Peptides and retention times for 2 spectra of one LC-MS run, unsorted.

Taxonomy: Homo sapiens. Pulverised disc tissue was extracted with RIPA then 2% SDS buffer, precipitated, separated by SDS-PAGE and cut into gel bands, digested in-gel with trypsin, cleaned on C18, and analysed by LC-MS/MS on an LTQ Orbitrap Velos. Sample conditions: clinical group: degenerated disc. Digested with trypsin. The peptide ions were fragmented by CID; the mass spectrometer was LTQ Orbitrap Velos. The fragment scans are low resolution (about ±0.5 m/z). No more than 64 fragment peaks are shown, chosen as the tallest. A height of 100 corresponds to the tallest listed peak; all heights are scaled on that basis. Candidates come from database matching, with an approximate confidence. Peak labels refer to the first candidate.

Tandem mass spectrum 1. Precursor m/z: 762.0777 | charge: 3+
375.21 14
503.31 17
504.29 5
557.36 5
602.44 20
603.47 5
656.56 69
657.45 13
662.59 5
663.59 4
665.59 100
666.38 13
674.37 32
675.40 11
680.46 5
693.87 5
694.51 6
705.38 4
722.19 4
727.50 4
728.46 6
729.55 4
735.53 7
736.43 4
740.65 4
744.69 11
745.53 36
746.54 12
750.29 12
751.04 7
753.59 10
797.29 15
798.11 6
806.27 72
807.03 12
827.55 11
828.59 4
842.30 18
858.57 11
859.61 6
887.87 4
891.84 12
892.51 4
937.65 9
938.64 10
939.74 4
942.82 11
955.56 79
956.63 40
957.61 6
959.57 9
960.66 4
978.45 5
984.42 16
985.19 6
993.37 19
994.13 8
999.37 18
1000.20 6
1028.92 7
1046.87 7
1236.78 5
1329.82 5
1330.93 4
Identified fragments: y3 +SLR = 375.21, y4 +Q = 503.31, y5 +V = 602.44, y6 +E[+14.0157] = 745.53, y7 +L = 858.57, y8 +T = 959.57, y12 = 1329.82, y12++ = 665.59, y15++ +PAI = 806.27, y18++ +PNY = 993.37, b6 = 674.37, b17++ = 891.84, b19++ +QS = 999.37, y6-H2O = 727.50, y6-NH3 = 728.46, y12-H2O++ = 656.56, b16++ or b8 = 842.30, b9 or b18++ = 955.56, y4 isotope = 504.29, y5 isotope = 603.47, b6 isotope = 675.40, y6 isotope = 746.54, y7 isotope = 859.61, y8 isotope = 960.66, y12 isotope = 1330.93
Interpretation: VSLPNYPAIPSDATLE[+14.0157]VQSLR (prob. 0.90)
Retention time: 39.1 min

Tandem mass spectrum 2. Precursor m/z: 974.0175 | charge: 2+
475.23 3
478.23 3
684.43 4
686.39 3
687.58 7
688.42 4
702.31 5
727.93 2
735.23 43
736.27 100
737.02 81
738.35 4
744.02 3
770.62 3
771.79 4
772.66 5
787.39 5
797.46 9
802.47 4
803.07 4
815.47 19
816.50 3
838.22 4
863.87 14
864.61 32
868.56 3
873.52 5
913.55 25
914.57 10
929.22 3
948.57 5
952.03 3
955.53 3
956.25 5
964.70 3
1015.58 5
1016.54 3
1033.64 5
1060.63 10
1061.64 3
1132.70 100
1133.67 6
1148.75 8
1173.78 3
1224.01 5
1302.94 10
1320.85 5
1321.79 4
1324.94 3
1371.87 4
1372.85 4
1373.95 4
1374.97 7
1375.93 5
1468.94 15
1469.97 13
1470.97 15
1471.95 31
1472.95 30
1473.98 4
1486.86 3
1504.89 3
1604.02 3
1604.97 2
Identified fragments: y6 = 738.35, y8 +PI = 948.57, y10 +PS = 1132.70, y12 +GI = 1302.94, y13 +W[+15.9949] = 1504.89, y14 +V = 1604.02, y14++ = 802.47, b6 = 702.31, b7 +I = 815.47, y13-H2O = 1486.86, b6-H2O = 684.43, b7-H2O = 797.46, a7 = 787.39, b7 isotope = 816.50, y10 isotope = 1133.67, y14 isotope = 1604.97
Interpretation: ITEVW[+15.9949]GIPSPIDTVFTR (prob. 0.90)
Retention time: 45.8 min